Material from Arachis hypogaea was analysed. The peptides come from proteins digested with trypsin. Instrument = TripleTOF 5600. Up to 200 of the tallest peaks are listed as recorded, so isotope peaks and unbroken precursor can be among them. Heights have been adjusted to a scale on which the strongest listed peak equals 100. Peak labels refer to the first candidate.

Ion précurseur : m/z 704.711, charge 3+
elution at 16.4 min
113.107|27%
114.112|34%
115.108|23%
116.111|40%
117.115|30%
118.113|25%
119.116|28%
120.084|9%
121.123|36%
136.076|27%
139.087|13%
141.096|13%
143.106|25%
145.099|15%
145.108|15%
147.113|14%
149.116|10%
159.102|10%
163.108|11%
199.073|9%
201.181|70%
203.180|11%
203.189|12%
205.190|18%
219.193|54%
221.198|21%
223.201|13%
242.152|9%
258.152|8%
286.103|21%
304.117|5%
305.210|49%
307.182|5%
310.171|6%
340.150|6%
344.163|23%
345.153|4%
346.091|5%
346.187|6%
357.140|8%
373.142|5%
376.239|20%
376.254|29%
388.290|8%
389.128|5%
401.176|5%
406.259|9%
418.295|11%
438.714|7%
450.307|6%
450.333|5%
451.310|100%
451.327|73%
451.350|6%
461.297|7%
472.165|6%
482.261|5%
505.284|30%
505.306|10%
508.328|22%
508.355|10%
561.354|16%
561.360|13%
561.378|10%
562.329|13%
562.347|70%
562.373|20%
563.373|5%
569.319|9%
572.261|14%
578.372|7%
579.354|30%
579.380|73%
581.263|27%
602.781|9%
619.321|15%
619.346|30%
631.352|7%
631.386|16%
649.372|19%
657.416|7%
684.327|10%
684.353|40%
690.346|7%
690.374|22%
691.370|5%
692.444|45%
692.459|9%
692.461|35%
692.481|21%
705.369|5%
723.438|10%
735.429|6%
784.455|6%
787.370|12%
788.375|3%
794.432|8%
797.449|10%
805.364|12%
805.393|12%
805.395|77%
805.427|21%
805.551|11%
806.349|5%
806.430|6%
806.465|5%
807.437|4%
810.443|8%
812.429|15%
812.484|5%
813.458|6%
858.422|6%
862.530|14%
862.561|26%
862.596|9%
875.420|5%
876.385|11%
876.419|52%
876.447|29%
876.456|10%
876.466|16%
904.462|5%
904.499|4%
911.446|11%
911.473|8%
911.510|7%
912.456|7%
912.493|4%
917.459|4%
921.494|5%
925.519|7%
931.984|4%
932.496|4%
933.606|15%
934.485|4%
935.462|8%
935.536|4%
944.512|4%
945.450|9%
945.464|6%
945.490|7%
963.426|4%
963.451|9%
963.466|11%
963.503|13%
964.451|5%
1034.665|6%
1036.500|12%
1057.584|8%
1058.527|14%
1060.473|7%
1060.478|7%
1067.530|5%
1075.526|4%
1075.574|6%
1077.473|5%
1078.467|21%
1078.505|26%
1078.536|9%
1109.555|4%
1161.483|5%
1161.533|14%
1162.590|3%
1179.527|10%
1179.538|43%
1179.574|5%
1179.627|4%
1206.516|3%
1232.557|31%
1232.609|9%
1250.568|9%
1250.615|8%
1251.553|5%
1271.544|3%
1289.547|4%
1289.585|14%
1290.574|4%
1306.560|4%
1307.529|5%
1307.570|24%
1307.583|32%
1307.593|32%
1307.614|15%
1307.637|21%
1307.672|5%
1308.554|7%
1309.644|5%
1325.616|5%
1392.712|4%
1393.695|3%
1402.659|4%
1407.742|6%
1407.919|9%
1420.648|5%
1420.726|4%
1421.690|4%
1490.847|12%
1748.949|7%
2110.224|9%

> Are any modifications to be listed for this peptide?
Yes, it is modified: an iTRAQ 8-plex tag on the N-terminus and an iTRAQ 8-plex tag on K15.

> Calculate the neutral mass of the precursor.
First m/z − 1.00728, then × 3: 2111.111 Da.

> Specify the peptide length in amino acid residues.
It contains 15 residues.

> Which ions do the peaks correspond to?
451.310 [y1+], 805.395 [b5+], 579.380 [y2+], 562.347 [y2-NH3+], 1179.538 [b9+], 116.111 [reporter], 692.461 [y3+], 114.112 [reporter], 1307.593 [b11+], 1232.557 [b10-H2O+], 619.346 [b3+], 117.115 [reporter], 505.284 [b2+], 376.254 [b1+], 876.447 [b6+], 119.116 [reporter], 113.107 [reporter], 1078.505 [b8+], 862.561 [y5+], 118.113 [reporter], 115.108 [reporter], 690.374 [b4+], 286.103 [int SDT-H2O], 933.606 [y6+], 1289.585 [b11-H2O+], 1161.533 [b9-H2O+], 805.551 [y4+], 963.466 [b7+], 945.450 [b7-H2O+], 1250.568 [b10+], 242.152 [int AGL], 1060.478 [b8-H2O+], 858.422 [b6-H2O+], 1034.665 [y7+], 304.117 [int SDT], 389.128 [int DASD], 1402.659 [b12-H2O+]

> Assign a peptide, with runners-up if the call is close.
1. (itraq8)-AENADASDTAGLLQK(itraq8) (99%)

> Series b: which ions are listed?
b1, b2, b3, b4, b5, b6, b7, b8, b9, b10 and b11.

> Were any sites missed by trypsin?
Zero missed sites.

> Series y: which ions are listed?
y1, y2, y3, y4, y5, y6 and y7.